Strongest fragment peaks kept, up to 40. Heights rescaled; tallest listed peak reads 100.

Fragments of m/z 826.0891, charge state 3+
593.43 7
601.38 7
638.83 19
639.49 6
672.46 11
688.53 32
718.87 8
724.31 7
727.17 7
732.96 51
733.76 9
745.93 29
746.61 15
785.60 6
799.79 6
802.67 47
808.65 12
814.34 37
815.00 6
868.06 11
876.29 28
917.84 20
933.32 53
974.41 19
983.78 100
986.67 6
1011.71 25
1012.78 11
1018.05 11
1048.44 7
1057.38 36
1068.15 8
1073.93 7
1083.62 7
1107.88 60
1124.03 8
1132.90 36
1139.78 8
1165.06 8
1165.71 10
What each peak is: 601.38 [y(5)]; 672.46 [y(6)]; 785.60 [y(7)]; 1011.71 [y(9)]; 1139.78 [y(10)]; 638.83 [y(11)++]; 688.53 [y(12)++]; 745.93 [y(13)++]; 802.67 [y(14)++]; 876.29 [y(15)++]; 933.32 [y(16)++]; 983.78 [y(17)++]; 1057.38 [y(18)++]; 1107.88 [y(19)++]; 1165.06 [y(20)++]; 1083.62 [b(9)-H2O]; 724.31 [b(12)-H2O++]; 1012.78 [y(9) isotope]
Putative peptide: FDTFTNFLDVHQPELAIVFGR(+10)
Estimated confidence: high
Also possible: none in contention
Molecular formula: C110[13C]6H168N24[15N]4O32; Theoretical neutral mass: 2475.2462 Da; Matched intensity: 62%; Bond coverage: 15 of 20; Species: Staphylococcus aureus; Observed mass: 2475.245 Da; Residues whose order the peaks leave open: P13-E14, I17-R21

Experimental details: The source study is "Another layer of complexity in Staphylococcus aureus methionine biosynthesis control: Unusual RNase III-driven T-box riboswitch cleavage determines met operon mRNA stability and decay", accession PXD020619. The sample was obtained from Staphylococcus aureus subsp. aureus str. Newman. Sample details: strain: Newman; material: cells; medium: chemically defined medium without methionine; treatment: methionine addition after methionine deprivation; dose: 10 mM methionine. Enzyme: trypsin. Fragment m/z values are accurate only to about 0.5.